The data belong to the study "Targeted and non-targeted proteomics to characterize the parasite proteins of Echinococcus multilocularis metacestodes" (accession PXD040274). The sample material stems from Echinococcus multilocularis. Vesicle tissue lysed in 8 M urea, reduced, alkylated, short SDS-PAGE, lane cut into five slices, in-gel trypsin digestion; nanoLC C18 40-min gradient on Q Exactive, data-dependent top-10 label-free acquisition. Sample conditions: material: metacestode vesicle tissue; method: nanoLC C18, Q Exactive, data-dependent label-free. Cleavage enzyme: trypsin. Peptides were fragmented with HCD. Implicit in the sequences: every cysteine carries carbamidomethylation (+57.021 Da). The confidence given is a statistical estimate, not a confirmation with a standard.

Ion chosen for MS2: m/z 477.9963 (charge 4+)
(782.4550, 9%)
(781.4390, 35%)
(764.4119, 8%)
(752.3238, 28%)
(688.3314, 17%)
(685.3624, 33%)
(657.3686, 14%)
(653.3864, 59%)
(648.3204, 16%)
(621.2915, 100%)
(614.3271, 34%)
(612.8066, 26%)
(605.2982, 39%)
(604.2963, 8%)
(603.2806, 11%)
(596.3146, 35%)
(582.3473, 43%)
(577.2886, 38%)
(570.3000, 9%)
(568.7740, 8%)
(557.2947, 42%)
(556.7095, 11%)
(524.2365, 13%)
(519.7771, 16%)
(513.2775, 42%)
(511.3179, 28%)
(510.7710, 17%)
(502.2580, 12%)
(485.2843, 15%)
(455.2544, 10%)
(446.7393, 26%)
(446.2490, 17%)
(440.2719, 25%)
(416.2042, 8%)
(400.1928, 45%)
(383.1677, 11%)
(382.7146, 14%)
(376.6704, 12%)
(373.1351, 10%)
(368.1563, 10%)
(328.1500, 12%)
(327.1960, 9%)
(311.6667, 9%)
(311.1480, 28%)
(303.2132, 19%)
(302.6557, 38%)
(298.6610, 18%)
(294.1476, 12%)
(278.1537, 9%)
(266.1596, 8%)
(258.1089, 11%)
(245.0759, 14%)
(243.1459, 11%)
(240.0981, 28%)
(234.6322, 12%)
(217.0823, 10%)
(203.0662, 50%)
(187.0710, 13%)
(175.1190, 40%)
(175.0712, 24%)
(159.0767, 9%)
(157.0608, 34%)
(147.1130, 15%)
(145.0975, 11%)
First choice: QRDITAADEQQAAAHKR, very high
Modifications: none; Elemental formula: C77H129N29O28; Monoisotopic mass: 1907.9562 Da; Share of listed intensity explained: 55%; Bonds covered: 13 of 16; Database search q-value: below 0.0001; From protein: Sorting nexin 6 (EmuJ_000380100, A0A068Y2L7); Taxon: Echinococcus multilocularis; Neutral mass: 1907.956 Da; Order not shown by the fragments: Q1-D3
Fragment matches: 159.0767 is int(AD-CO), 175.1190 is y1, 187.0710 is int(AD), 217.0823 is int(DE-CO), 240.0981 is int(EQ-H2O), 245.0759 is int(DE), 258.1089 is int(EQ), 266.1596 is int(HK), 298.6610 is b5-H2O²⁺, 303.2132 is y2, 327.1960 is y6²⁺, 373.1351 is int(DEQ), 382.7146 is y7-NH3²⁺, 383.1677 is b3-NH3, 400.1928 is b3, 440.2719 is y3, 446.7393 is y8-NH3²⁺, 455.2544 is y8²⁺, 485.2843 is a4, 510.7710 is y9-H2O²⁺, 513.2775 is b4, 519.7771 is y9²⁺, 568.7740 is y10-NH3²⁺, 577.2886 is y10²⁺, 582.3473 is y5, 596.3146 is b5-H2O, 604.2963 is y11-NH3²⁺, 612.8066 is y11²⁺, 614.3271 is b5, 648.3204 is y12²⁺, 653.3864 is y6, 657.3686 is a6, 685.3624 is b6, 764.4119 is y7-NH3, 781.4390 is y7